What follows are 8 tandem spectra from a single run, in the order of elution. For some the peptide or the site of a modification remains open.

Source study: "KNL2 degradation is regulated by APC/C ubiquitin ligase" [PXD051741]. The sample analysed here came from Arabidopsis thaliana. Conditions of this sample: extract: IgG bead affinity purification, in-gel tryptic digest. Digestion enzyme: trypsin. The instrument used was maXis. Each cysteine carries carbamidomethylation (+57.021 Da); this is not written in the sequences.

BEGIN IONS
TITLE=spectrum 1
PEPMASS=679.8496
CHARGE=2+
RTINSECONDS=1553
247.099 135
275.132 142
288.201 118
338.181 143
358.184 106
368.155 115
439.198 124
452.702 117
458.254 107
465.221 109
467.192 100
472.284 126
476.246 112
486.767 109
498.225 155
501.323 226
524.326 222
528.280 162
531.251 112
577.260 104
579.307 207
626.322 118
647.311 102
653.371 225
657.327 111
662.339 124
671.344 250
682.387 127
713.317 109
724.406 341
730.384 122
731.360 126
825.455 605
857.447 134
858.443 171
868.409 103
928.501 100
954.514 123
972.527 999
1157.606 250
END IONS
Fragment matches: 288.201 (y2 +IR), 524.326 (y4 +HV), 653.371 (y5 +E), 724.406 (y6 +A), 825.455 (y7 +T), 972.527 (y8 +F), 486.767 (y8^2), 1157.606 (y10 +GQ), 579.307 (y10^2), 954.514 (y8-H2O), 368.155 (b4-H2O)
Potential peptides:
- AEGQFTAEHVIR at M+1 - 99%
Intensity explained: 47%; Observed mass: 1357.685 Da (M+1 peak); Order not fixed by the main ion series: A1-E2, G3-Q4, H9-V10, I11-R12

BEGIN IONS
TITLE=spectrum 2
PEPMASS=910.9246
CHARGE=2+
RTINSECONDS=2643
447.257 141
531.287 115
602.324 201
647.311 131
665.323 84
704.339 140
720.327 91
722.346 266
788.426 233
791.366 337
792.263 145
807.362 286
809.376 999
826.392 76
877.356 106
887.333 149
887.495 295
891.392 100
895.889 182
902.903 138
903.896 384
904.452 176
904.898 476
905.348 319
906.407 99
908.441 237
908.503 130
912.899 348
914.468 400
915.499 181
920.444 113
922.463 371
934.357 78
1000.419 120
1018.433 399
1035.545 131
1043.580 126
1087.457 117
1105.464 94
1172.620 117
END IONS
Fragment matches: 531.287 (y5), 602.324 (y6 +A), 788.426 (y8 +SV), 887.495 (y9 +V), 1043.580 (y11 +GV), 1172.620 (y12 +E), 934.357 (b9)
Potential peptides:
- SSDQCAEGVVSVAGDALR - 90%
Intensity explained: 14%; Observed mass: 1819.835 Da; Order not fixed by the main ion series: S1-A6, G8-V9, S11-V12, G14-R18

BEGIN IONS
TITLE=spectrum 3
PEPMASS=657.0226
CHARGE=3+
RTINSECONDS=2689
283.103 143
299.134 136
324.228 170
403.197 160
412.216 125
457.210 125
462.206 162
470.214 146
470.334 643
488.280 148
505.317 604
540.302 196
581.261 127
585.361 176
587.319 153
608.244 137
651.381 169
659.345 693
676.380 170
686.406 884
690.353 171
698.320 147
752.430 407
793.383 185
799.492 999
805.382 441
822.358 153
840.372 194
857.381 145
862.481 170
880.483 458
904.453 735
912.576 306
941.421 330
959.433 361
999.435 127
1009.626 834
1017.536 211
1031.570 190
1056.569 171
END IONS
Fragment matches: 470.334 (y4), 585.361 (y5 +D), 686.406 (y6 +T), 799.492 (y7 +I), 912.576 (y8 +I), 1009.626 (y9 +P), 505.317 (y9^2), 959.433 (b9), 581.261 (b5-H2O), 840.372 (b8-H2O), 941.421 (b9-H2O), 324.228 (int PII), 540.302 (int PIITD)
Potential peptides:
- EDKPETGTTPIITDPLLK at M+1 - 90%
Intensity explained: 49%; Observed mass: 1968.046 Da (M+1 peak); Order not fixed by the main ion series: E1-T9, P15-K18

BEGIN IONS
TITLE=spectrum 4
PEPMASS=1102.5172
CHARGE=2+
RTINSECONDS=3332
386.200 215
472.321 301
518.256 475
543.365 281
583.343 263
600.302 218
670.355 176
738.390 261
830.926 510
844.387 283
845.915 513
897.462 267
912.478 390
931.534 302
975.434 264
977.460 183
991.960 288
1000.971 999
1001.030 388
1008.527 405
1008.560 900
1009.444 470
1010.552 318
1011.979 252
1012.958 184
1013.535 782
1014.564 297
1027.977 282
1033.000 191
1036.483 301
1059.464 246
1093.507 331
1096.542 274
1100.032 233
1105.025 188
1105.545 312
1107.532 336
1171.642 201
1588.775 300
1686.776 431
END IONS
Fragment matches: 518.256 (y5), 975.434 (y9), 583.343 (b5), 912.478 (b9), 1686.776 (b16), 600.302 (y6-NH3), 1093.507 (parent-H2O^2), 386.200 (int SNLA)
Potential peptides:
- LQLDLGNSATSEDQDVSNLAN - 90%
Intensity explained: 19%; Observed mass: 2203.020 Da; Order not fixed by the main ion series: L1-L5, G6-A9, T10-E12, D13-V16, S17-N21

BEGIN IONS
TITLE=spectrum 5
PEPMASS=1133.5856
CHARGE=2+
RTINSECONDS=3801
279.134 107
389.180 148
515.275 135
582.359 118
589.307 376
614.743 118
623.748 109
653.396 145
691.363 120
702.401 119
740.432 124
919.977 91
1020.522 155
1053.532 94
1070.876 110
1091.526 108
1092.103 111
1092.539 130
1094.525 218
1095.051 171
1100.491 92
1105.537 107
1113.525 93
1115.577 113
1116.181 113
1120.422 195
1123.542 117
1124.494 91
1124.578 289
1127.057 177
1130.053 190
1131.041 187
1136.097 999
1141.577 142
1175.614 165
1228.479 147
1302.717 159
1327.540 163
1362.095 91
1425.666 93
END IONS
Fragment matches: 589.307 (y4), 702.401 (y5 +I), 1175.614 (y10), 582.359 (b5), 653.396 (b6 +A), 740.432 (b7 +S), 1124.578 (parent-H2O^2)
Potential peptides:
- VQQILASTSYN(deam)GTTVIWDLR - 60%
Observed mass: 2265.157 Da

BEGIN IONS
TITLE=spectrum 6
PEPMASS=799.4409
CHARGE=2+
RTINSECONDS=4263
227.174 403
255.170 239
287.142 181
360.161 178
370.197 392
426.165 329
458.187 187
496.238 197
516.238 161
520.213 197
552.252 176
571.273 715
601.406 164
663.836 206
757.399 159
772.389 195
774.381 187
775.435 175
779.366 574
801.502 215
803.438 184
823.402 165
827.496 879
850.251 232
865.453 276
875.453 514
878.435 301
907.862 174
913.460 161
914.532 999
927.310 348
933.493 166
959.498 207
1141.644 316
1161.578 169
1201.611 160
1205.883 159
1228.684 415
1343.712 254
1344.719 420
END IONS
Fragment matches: 601.406 (y5), 827.496 (y7 +PE), 914.532 (y8 +S), 1141.644 (y11 +GGL), 1228.684 (y12 +S), 1343.712 (y13 +D), 255.170 (b2 +(ac)-VL), 370.197 (b3 +D), 571.273 (b6 +SGG), 496.238 (b5-H2O), 227.174 (a2)
Potential peptides:
- (ac)-VLDSGGLSPELSILR - 90%
Intensity explained: 42%; Observed mass: 1596.867 Da; Order not fixed by the main ion series: V1-L2, P9-E10, L11-R15

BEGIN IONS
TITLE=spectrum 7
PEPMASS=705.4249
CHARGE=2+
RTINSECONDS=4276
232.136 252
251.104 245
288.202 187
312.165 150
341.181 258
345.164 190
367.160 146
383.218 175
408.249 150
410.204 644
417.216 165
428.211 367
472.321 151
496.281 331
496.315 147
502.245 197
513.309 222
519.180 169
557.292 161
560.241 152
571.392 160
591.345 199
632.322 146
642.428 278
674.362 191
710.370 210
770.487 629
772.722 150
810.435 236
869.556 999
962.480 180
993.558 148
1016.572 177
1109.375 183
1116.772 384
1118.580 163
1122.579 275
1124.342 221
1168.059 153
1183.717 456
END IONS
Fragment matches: 288.202 (y2 +LR), 472.321 (y4 +AL), 571.392 (y5 +V), 642.428 (y6 +A), 770.487 (y7 +Q), 869.556 (y8 +V), 1183.717 (y11 +NSL), 341.181 (b3 +(+26)-LSN), 428.211 (b4 +S), 410.204 (b4-H2O)
Potential peptides:
- (+26)-LSNSLVQAVALLR - 90%
Intensity explained: 41%; Observed mass: 1408.835 Da; Order not fixed by the main ion series: L1-S2, A10-L11, L12-R13

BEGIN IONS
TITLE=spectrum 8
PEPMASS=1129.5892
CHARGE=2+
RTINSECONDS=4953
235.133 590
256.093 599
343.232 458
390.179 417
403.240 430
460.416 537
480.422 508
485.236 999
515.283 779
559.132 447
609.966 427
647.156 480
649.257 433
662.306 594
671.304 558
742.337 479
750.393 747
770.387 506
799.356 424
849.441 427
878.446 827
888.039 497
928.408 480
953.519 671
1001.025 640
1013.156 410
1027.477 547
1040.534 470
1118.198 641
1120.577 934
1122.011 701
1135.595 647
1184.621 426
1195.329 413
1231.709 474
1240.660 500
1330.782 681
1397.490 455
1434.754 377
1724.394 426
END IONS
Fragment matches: 1231.709 (y11), 1330.782 (y12 +V), 485.236 (b5), 671.304 (b7 +DA), 742.337 (b8 +A), 799.356 (b9 +G), 928.408 (b10 +E), 1027.477 (b11 +V), 343.232 (y3-H2O), 1120.577 (parent-H2O^2)
Potential peptides:
- ALDNADAAGEVVEVLTESLTLK - 65%
Observed mass: 2257.164 Da